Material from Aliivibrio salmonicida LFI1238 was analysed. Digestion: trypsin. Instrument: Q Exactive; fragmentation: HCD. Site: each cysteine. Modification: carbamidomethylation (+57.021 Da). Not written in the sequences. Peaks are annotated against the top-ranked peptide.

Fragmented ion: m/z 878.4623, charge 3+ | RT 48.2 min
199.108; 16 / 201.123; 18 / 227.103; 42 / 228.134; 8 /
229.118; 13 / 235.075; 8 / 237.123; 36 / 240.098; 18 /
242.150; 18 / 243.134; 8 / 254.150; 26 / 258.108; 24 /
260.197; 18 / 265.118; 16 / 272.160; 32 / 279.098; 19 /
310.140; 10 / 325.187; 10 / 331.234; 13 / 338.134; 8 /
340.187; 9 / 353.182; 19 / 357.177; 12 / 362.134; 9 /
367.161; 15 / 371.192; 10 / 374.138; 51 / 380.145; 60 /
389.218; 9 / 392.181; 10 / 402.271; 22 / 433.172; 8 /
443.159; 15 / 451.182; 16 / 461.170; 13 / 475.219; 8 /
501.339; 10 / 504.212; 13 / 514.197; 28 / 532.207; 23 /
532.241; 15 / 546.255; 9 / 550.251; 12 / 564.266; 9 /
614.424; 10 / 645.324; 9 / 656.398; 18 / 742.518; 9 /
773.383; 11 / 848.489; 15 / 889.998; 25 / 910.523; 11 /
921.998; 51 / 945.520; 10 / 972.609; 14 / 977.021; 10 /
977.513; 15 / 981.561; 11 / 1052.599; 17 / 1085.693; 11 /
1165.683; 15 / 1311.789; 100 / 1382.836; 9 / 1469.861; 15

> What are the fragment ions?
internal-VAA (242.150) | b3-H2O (254.150) | y2 (260.197) | b3 (272.160) | y3 (331.234) | internal-PEL (340.187) | internal-DLQ (357.177) | internal-TYD-H2O (362.134) | internal-PEM[Oxidation] (374.138) | internal-TYD (380.145) | internal-YDL (392.181) | y4 (402.271) | internal-ATYD (451.182) | internal-PEM[Oxidation]S (461.170) | y5 (501.339) | internal-PEM[Oxidation]SA (532.207) | b5-H2O (532.241) | b5 (550.251) | y6 (614.424) | b6-H2O (645.324) | y12 2+ (656.398) | y7 (742.518) | b7-H2O (773.383) | y17-CH4SO 2+ (889.998) | y17 2+ (921.998) | y9 (972.609) | y18-H2O 2+ (977.021) | y18-NH3 2+ (977.513) | y10 (1085.693) | y12 (1311.789) | y13 (1382.836) | y14 (1469.861)

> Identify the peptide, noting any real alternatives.
VATYDLQPEM[Oxidation]SAPELTEKLVAAIK
Confidence: secure
Lower-ranked matches: nothing close

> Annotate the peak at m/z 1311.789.
The ion at m/z 1311.789 is y12, corresponding to the last 12 residues (PELTEKLVAAIK), charge 1+.